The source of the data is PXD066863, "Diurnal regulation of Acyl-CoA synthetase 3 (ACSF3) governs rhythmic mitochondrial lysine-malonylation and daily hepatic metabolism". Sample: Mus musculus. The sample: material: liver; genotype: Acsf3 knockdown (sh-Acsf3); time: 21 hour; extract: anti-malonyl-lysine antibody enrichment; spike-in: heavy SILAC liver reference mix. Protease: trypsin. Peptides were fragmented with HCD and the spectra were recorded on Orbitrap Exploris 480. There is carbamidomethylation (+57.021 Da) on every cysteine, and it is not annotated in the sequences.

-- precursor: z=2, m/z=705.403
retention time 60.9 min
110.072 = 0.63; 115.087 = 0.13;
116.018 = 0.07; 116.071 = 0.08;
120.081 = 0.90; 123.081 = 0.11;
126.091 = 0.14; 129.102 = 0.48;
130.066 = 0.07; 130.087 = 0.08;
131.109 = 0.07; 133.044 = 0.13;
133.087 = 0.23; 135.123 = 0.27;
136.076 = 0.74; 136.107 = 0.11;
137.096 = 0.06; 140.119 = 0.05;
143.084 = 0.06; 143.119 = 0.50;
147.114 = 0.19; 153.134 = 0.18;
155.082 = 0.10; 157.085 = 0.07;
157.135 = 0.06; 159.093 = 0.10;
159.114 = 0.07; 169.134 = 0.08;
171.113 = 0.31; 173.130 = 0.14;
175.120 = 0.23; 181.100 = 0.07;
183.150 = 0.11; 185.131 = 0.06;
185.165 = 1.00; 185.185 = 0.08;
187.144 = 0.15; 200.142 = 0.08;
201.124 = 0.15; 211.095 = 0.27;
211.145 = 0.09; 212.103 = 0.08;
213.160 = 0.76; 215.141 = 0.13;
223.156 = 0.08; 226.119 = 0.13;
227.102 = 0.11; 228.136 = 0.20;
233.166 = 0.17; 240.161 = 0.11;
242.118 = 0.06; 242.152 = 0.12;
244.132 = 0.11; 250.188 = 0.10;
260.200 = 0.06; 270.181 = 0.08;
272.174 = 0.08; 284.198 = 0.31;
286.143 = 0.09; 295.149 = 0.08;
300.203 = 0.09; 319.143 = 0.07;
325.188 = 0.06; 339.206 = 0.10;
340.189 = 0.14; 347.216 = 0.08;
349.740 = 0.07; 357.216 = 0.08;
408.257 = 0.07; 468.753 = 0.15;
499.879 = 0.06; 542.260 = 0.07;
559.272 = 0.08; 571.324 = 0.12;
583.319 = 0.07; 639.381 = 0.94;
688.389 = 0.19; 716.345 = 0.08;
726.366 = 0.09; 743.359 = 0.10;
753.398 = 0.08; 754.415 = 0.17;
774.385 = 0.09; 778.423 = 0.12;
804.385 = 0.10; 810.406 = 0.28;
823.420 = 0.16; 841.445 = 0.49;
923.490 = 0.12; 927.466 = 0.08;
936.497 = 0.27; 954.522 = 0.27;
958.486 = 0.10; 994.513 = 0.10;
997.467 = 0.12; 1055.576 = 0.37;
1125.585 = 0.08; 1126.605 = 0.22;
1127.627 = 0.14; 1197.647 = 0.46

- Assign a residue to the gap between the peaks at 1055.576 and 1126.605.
  The gap is 71.029, which matches alanine (A), residue mass 71.037.

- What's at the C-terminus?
  K (lysine).

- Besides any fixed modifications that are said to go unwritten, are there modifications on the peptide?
  Yes. Modification list: a heavy SILAC label on K13.

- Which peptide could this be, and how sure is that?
  IVAATLSDPELFK(+6) (confidence 0.99)

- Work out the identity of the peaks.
  Imm-F (120.081) | y1-H2O (135.123) | y1-NH3 (136.107) | y1 (153.134) | a2 (185.165) | b2 (213.160) | internal-AAT-H2O (226.119) | internal-VAA (242.152) | internal-AAT (244.132) | b3 (284.198) | y2 (300.203) | internal-PEL (340.189) | internal-AATL (357.216) | y8-H2O^2 (468.753) | y5 (639.381) | y6 (754.415) | y7-H2O (823.420) | y7 (841.445) | y8 (954.522) | y9 (1055.576) | y10 (1126.605) | y11 (1197.647)

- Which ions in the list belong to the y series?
  y1, y2, y5, y6, y7, y8, y9, y10 and y11.

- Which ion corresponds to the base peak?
  The ion at m/z 185.165 is a2, corresponding to the first 2 residues (IV), charge 1+, minus CO.

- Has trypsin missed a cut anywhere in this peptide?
  Zero.

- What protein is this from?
  Aspartate aminotransferase, cytoplasmic (Got1, P05201), residues 306 to 318.